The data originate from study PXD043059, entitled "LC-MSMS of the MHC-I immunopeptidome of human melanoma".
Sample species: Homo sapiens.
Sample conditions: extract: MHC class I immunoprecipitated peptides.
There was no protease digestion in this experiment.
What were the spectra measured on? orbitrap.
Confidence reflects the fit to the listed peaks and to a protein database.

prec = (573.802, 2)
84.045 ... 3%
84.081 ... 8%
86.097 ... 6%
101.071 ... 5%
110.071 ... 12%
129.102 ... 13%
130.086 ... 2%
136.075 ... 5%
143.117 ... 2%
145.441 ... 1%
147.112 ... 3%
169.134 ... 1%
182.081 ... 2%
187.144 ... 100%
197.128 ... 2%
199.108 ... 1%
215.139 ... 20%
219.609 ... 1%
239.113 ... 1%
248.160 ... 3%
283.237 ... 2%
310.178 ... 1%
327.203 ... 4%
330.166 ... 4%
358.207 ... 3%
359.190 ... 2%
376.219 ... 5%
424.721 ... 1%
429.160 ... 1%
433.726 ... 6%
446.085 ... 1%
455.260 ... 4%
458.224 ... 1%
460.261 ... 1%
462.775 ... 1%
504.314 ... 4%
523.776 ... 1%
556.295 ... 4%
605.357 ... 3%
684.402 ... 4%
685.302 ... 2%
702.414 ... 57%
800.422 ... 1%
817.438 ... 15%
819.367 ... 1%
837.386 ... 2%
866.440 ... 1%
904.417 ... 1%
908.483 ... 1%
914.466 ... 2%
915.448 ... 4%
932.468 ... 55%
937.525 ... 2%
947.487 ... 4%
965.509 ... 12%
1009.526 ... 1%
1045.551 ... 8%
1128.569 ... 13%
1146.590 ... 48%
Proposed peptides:
1. TIDDPTKQTK (confidence 99%)
Modifications: none; Share of listed intensity explained: 72%; Backbone bonds with an ion: 9 of 9; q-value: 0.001
Labelled peaks: 147.112: y1 | 248.160: y2 | 376.219: y3 | 504.314: y4 | 605.357: y5 | 702.414: y6 | 817.438: y7 | 932.468: y8 | 1045.551: y9 | 215.139: b2 | 330.166: b3 | 129.102: y1-H2O | 130.086: y1-NH3 | 358.207: y3-H2O | 359.190: y3-NH3 | 684.402: y6-H2O | 915.448: y8-NH3 | 458.224: y8-NH3²⁺ | 197.128: b2-H2O | 187.144: a2 | 199.108: int(PT) | 327.203: int(PTK) | 429.160: int(DDPT) | 455.260: int(PTKQ) | 84.045: Q-NH3 immonium | 84.081: K-NH3 immonium | 86.097: L/I immonium | 101.071: Q immonium